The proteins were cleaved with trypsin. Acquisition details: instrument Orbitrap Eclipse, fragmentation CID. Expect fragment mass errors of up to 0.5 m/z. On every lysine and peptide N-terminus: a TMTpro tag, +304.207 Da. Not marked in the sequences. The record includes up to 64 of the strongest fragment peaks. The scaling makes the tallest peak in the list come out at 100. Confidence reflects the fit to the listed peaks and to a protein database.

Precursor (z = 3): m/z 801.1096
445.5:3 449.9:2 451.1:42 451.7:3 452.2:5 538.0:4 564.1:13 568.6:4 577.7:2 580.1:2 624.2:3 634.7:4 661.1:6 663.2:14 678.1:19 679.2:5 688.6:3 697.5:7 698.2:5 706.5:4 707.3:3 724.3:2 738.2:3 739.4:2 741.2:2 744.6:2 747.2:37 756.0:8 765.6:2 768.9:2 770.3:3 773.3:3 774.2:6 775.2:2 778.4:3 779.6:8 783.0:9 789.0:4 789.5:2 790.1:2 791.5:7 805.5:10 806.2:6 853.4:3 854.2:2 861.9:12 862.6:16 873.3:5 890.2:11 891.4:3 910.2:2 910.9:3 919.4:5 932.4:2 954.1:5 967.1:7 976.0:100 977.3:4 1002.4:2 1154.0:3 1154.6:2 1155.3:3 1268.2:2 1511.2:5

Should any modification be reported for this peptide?
Modifications to report: none.

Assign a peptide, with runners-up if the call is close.
YDQDQSINGSVVLNLK
Conf.: confident, 99%

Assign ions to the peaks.
451.1	y1
564.1	y2
624.2	y9++
634.7	b8++
663.2	b9++
678.1	y3
679.2	y3 13C
747.2	b11-H2O++
773.3	y4-H2O
774.2	y4-NH3
775.2	y4-NH3 13C
791.5	y4
805.5	b12++
862.6	b13++
873.3	y5-NH3
890.2	y5
891.4	y5 13C
919.4	b14++
954.1	b5
976.0	b15++

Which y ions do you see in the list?
y1, y2, y3, y4, y5 and y9.

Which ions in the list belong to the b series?
b5, b8, b9, b12, b13, b14 and b15.

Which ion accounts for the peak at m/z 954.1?
The peak at m/z 954.1 belongs to b5, i.e. the first 5 residues (YDQDQ), charge 1+.

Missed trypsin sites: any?
Missed sites: 0.